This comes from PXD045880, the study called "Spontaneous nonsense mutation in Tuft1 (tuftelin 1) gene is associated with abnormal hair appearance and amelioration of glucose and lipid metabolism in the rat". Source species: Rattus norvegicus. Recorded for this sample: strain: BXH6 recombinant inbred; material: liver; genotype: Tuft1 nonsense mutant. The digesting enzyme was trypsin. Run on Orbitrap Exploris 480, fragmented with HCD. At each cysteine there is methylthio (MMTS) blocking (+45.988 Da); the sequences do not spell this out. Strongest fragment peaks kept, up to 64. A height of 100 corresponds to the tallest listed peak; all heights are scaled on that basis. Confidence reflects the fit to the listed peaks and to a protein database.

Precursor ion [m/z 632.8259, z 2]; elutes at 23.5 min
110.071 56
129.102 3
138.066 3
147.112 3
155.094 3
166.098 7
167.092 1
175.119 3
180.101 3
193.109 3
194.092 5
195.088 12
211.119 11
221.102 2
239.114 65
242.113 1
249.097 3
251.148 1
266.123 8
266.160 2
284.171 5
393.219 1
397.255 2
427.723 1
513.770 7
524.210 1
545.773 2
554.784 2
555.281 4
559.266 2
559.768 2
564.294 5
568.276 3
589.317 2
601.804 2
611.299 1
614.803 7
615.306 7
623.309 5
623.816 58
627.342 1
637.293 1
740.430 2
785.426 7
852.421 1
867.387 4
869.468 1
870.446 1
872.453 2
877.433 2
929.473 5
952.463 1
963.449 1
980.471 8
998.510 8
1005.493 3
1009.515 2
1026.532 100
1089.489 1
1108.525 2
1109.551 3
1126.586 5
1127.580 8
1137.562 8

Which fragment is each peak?
110.071: imm H, 175.119: y1, 211.119: a2, 221.102: b2-H2O, 239.114: b2, 242.113: int PGS, 393.219: y7^2, 427.723: y8-H2O^2, 513.770: y10^2, 559.266: b6-H2O, 564.294: y11^2, 623.816: parent-H2O^2, 785.426: y7, 872.453: y8, 929.473: y9, 1009.515: y10-NH3, 1026.532: y10, 1127.580: y11

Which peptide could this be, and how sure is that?
  HTPGSPTNLANR, 90%

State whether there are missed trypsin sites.
No.

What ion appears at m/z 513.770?
The ion y10^2 gives the peak at m/z 513.770; it corresponds to the last 10 residues (PGSPTNLANR), charge 2+.